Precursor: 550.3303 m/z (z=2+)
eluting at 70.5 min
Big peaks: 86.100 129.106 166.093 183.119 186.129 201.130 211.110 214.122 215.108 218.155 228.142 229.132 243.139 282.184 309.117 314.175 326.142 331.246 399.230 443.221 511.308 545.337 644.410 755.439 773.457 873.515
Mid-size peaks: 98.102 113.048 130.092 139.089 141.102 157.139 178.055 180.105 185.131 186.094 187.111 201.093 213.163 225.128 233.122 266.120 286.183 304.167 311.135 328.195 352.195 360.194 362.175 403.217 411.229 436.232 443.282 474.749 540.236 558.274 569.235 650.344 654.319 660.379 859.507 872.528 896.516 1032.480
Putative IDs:
- LNVEVDVLAK (99%)
PTMs: none | Calculated monoisotopic mass: 1098.6285 Da | Intensity explained: 36% | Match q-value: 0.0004 | Order not shown by the fragments: L1-N2, D6-V7, A9-K10
Peak assignments: 86.100 [imm L/I], 129.106 [y1-H2O], 130.092 [y1-NH3], 201.130 [y2-NH3], 211.110 [b2-NH3], 218.155 [y2], 228.142 [b2], 314.175 [int(VDV)], 328.195 [int(VEV)], 331.246 [y3], 399.230 [int(DVLA)], 443.221 [int(VEVD)], 545.337 [y5], 644.410 [y6], 755.439 [y7-H2O], 773.457 [y7], 872.528 [y8]

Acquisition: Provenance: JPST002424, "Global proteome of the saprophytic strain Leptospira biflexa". Digestion: trypsin. The mass spectrometer was Q Exactive.